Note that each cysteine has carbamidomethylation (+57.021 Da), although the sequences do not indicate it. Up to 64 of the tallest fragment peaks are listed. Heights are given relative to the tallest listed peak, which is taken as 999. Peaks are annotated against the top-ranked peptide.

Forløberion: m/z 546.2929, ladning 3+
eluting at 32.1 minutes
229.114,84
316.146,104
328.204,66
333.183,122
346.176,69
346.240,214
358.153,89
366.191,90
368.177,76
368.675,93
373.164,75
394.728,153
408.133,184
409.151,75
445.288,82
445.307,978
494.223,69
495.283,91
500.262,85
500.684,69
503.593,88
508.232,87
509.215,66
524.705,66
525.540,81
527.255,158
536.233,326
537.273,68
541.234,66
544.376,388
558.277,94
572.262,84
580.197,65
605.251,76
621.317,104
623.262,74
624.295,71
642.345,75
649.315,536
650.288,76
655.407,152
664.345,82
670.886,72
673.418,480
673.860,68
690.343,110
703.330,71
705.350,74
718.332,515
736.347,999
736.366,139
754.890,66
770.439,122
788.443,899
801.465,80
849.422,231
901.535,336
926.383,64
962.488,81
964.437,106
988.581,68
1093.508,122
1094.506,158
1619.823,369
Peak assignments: 736.347 is b6, 445.307 is y4, 788.443 is y7, 649.315 is b5, 718.332 is b6-H2O, 673.418 is y6, 544.376 is y5, 901.535 is y8, 536.233 is b4, 849.422 is b7, 346.240 is y3, 1094.506 is b9 isotope, 394.728 is y7++, 655.407 is y6-H2O, 770.439 is y7-H2O, 1093.508 is b9, 964.437 is b8, 316.146 is int SID, 621.317 is a5, 368.675 is b6++, 503.593 is y13+++, 508.232 is a4, 664.345 is y12-H2O++, 988.581 is y9, 328.204 is y6-H2O++, 754.890 is y13++
Candidate: KYDEISIDEVVAKK (secure, 99%)
Precursor mass error: -9.2 ppm; Explained intensity: 68%; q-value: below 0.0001; Order taken from the database: Y2-E4, A12-K14

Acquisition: Enzymatic digestion was performed using trypsin.